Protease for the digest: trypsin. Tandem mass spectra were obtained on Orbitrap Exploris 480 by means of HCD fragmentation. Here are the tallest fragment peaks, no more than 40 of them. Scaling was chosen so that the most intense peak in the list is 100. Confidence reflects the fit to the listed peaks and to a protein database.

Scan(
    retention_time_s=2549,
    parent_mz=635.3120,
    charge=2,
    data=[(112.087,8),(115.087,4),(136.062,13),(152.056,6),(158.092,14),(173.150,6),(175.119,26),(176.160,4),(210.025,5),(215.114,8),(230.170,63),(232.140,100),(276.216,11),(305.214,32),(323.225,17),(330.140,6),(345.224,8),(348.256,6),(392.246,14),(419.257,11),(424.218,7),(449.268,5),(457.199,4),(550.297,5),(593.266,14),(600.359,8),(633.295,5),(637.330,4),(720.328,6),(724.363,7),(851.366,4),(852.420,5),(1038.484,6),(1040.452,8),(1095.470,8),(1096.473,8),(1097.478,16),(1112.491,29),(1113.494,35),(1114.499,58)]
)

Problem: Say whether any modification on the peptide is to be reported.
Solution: Yes, modified as follows: a TMTpro tag on the N-terminus.

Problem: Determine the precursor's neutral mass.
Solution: Neutral mass: 1268.609 Da; formula: (m/z − 1.00728) × 2.

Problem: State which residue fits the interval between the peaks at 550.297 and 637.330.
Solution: The distance between the peaks is 87.033, which fits the residue mass of serine (S), 87.032.

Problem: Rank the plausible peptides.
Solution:
* [TMTpro]-NMSSAGADGR (confidence 99%)

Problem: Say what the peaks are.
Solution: immonium R-NH3 (112.087) | y1-NH3 (158.092) | y1 (175.119) | y2-NH3 (215.114) | y2 (232.140) | cleaved tag (305.214) | y3-NH3 (330.140) | b1 (419.257) | b2 (550.297) | y7 (633.295) | b3 (637.330) | y8 (720.328) | b4 (724.363) | y9 (851.366) | b6 (852.420) | b8 (1038.484)

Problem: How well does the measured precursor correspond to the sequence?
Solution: The m/z calculates to 635.3125, so the error is -0.7 ppm.

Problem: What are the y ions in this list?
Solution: y1, y2, y7, y8 and y9.

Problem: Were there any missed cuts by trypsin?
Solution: Missed sites: 0.